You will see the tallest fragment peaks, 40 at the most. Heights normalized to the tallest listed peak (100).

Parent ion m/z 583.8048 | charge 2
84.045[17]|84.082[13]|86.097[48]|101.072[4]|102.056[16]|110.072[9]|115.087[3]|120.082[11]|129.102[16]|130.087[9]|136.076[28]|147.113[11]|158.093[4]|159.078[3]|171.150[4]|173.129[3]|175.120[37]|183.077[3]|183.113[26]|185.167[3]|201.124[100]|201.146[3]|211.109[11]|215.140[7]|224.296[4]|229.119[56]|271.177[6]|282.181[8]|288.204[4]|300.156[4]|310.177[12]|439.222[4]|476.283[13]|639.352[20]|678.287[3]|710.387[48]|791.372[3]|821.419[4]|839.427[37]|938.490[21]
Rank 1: EVVEAYSTIR
Estimated confidence: 99%
Mods: none | Precursor mass error: -2.4 ppm | Explained intensity: 78% | Cleavages seen: 7 of 9 | Protein: chitin synthase (SMACR_01800, A0A8S9A744) | Residues: 1480-1489 | Order not shown by the fragments: E1-V2, S7-T8
Identified fragments: 175.12: y1, 288.20: y2, 476.28: y4, 639.35: y5, 710.39: y6, 839.43: y7, 938.49: y8, 229.12: b2, 158.09: y1-NH3, 271.18: y2-NH3, 821.42: y7-H2O, 211.11: b2-H2O, 310.18: b3-H2O, 439.22: b4-H2O, 102.06: a1, 201.12: a2, 215.14: int. TI, 300.16: int. VEA, 84.05: Imm-E-H2O, 86.10: Imm-L/I, 136.08: Imm-Y

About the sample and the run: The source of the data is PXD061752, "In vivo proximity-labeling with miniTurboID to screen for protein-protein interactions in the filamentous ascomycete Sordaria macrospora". Origin (species): Sordaria macrospora. Sample details: material: mycelium, biotin affinity-enriched proteins; medium: Biomalt maize medium. Peptides were produced with trypsin as the protease. Acquisition instrument: Q Exactive HF. Fragment m/z values are singly charged equivalents where a charge could be assigned, and as recorded otherwise.